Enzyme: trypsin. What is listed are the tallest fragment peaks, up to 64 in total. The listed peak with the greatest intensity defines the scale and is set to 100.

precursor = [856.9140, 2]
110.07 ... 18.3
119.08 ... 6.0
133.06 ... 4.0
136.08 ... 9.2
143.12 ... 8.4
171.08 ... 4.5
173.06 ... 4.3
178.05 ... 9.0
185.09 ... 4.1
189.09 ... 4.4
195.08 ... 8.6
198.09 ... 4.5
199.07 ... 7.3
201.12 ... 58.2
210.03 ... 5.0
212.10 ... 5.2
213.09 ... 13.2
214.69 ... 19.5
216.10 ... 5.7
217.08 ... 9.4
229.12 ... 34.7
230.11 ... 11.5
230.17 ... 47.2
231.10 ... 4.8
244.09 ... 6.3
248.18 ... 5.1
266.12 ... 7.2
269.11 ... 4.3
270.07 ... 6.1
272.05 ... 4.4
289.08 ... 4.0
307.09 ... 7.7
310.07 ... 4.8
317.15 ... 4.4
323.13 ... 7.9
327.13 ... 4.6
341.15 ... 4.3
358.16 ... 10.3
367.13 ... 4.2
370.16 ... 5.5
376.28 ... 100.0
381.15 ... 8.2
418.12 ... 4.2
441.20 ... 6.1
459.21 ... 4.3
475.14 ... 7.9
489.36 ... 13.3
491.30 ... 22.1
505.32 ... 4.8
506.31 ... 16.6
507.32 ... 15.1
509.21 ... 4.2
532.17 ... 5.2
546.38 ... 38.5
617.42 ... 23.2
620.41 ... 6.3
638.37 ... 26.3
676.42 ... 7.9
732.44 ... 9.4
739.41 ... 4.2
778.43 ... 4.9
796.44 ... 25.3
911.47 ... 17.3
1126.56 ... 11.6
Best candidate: DLETQSQDGTFDK(tmt), probability 0.99
Calculated monoisotopic mass: 1711.8104 Da
Explained intensity: 55%
Bond coverage: 10 of 12
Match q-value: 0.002
Precursor neutral mass: 1711.813 Da
Ion assignments: 173.06 internal DG | 198.09 internal QS-H2O | 201.12 a2 | 212.10 internal TQ-H2O | 213.09 internal ET-H2O | 216.10 internal QS | 229.12 b2 | 230.11 internal TQ | 230.17 tag ion | 231.10 internal ET | 244.09 internal QD | 317.15 internal TQS | 358.16 b3 | 376.28 y1 | 441.20 b4-H2O | 459.21 b4 | 491.30 y2 | 638.37 y3 | 739.41 y4 | 778.43 y5-H2O | 796.44 y5 | 911.47 y6 | 1126.56 y8